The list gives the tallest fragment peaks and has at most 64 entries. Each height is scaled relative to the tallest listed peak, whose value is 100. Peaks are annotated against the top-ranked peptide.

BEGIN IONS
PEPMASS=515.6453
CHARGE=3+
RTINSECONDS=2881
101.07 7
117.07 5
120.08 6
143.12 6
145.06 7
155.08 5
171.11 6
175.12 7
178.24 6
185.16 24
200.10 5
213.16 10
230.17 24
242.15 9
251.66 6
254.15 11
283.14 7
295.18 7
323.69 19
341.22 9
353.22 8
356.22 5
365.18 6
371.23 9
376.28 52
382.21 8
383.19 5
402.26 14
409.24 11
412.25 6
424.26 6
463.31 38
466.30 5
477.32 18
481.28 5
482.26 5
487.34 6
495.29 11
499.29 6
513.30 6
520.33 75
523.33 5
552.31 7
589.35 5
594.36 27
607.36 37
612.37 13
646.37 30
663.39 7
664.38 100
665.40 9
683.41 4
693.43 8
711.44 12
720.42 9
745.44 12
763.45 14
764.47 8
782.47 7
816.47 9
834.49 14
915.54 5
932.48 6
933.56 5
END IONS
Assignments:
- immonium Q, 101.07
- int(GS-CO), 117.07
- int(VA-CO), 143.12
- int(GS), 145.06
- int(VA), 171.11
- a_2, 185.16
- int(QA), 200.10
- b_2, 213.16
- cleaved tag, 230.17
- int(LQ), 242.15
- y_3-H2O++, 251.66
- y_4-H2O++, 295.18
- y_5-H2O++, 323.69
- b_3, 341.22
- int(ATVV), 371.23
- y_1, 376.28
- b_4, 412.25
- y_2, 463.31
- b_5-H2O, 495.29
- b_5, 513.30
- y_3, 520.33
- y_4-H2O, 589.35
- b_6-H2O, 594.36
- y_4, 607.36
- b_6, 612.37
- y_5-H2O, 646.37
- y_5, 664.38
- b_7-H2O, 693.43
- b_7, 711.44
- y_6-H2O, 745.44
- y_6, 763.45
- b_8-H2O, 764.47
- b_8, 782.47
- y_7-H2O, 816.47
- y_7, 834.49
- y_8-H2O, 915.54
- y_8, 933.56
Likeliest peptide: VLQATVVAVGSGSK(+229.16)
Certainty: 99%
Modified residues: a TMT 6/10/11-plex tag on K14
Monoisotopic mass: 1543.9136 Da
Backbone bonds with an ion: 12 of 13
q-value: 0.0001
Neutral mass: 1543.914 Da

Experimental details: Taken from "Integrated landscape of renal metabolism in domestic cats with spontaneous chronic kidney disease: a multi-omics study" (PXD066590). Sample organism: Felis catus. Conditions of this sample: material: kidney medulla. Proteins were digested with trypsin. Instrument = Orbitrap Fusion Lumos.